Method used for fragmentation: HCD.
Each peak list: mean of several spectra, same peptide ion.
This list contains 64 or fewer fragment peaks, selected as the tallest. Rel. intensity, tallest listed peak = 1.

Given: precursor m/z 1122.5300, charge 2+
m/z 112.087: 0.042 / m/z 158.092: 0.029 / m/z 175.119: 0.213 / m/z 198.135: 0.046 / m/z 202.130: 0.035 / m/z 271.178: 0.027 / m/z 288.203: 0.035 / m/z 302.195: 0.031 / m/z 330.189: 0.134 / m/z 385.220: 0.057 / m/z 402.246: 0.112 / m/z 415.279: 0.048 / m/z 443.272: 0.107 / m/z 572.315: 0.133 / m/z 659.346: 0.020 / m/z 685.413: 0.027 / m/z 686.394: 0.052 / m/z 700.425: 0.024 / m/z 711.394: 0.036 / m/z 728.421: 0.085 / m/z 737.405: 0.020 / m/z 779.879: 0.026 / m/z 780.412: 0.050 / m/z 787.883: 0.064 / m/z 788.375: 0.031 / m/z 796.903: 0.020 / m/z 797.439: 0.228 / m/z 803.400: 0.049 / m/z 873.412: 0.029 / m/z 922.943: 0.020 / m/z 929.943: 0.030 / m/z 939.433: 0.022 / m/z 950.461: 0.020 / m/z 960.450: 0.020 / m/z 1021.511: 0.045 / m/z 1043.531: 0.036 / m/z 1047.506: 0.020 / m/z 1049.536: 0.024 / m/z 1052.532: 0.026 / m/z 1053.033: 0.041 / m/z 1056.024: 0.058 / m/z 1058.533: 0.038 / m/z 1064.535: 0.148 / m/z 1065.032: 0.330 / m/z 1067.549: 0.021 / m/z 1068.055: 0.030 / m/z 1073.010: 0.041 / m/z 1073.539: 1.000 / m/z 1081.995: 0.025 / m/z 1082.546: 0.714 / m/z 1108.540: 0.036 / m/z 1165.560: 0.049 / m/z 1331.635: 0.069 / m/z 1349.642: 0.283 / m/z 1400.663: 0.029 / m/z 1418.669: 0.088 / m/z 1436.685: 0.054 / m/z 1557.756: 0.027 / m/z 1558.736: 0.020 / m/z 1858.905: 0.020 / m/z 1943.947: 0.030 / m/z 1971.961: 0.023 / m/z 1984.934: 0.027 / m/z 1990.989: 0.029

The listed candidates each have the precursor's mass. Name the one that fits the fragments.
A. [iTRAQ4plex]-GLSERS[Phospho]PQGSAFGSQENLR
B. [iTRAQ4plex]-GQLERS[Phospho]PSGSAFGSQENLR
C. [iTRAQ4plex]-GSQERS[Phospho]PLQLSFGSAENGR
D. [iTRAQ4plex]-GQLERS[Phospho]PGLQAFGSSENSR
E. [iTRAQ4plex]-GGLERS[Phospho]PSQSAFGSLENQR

B, i.e. [iTRAQ4plex]-GQLERS[Phospho]PSGSAFGSQENLR. b and y ion matches: 10 for A, 15 for B, 3 for C, 7 for D and 7 for E.

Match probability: 98%
Peak annotations: 112.087 = R-NH3 immonium | 158.092 = y1-NH3 | 175.119 = y1 | 202.130 = b1 | 271.178 = y2-NH3 | 288.203 = y2 | 302.195 = a2 | 330.189 = b2 | 385.220 = y3-NH3 | 402.246 = y3 | 415.279 = a3 | 443.272 = b3 | 572.315 = b4 | 659.346 = y5 | 700.425 = a5 | 711.394 = b5-NH3 | 728.421 = b5 | 787.883 = y15-H3PO4^2 | 788.375 = y15-H3PO4^2 13C | 797.439 = b6-H3PO4 | 803.400 = y7 | 929.943 = b17-H3PO4^2 | 950.461 = y8 | 1021.511 = y9 | 1073.539 = p-H3PO4^2 | 1108.540 = y10 | 1165.560 = y11 | 1331.635 = y13-H2O | 1349.642 = y13 | 1418.669 = y14-H3PO4 | 1971.961 = b18-H3PO4